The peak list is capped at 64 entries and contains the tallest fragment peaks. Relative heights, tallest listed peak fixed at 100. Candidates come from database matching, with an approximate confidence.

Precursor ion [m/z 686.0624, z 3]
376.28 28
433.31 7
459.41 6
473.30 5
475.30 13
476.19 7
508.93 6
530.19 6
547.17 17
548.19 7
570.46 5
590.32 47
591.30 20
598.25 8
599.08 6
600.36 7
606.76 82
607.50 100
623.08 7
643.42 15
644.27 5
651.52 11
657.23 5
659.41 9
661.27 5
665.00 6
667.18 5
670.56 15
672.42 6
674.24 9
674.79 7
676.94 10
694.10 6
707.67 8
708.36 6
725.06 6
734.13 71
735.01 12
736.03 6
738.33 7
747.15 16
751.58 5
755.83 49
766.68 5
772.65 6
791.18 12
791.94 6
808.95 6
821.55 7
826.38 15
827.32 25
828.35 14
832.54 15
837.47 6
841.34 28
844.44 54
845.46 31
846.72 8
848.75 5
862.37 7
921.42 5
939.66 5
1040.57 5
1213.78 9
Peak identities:
376.28 y1
475.30 y2
530.19 b5-NH3
547.17 b5
548.19 b5 isotope
570.46 b11(2+)
590.32 y3
591.30 y3 isotope
606.76 y9(2+)
672.42 y4-NH3
734.13 b14(2+)
755.83 y12(2+)
791.18 y13(2+)
826.38 b8-H2O
841.34 b16(2+)
844.44 b8
845.46 b8 isotope
921.42 y15(2+)
1040.57 b10
Leading candidate: ITFNAPTVPVVNNVDVK[+229.1629] - 99%
Elemental formula: C91[13C]4H155N22[15N]O27
Error: +4.2 ppm
Bond coverage: 9 of 16
Species: Escherichia coli
Observed mass: 2055.165 Da
Residues the ladder does not order: I1-T2, F3-N4, P6-V8, P9-V10, N12-V14

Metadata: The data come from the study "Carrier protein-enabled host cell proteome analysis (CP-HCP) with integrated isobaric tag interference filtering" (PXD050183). Species: Escherichia coli. Sample conditions: strain: DH5-alpha; material: cell lysate digest; medium: LB broth. Peptides were produced with trypsin as the protease. The instrument was Orbitrap Fusion, and the fragmentation method was CID. Fragments were measured at unit resolution, so match them within 0.5 m/z.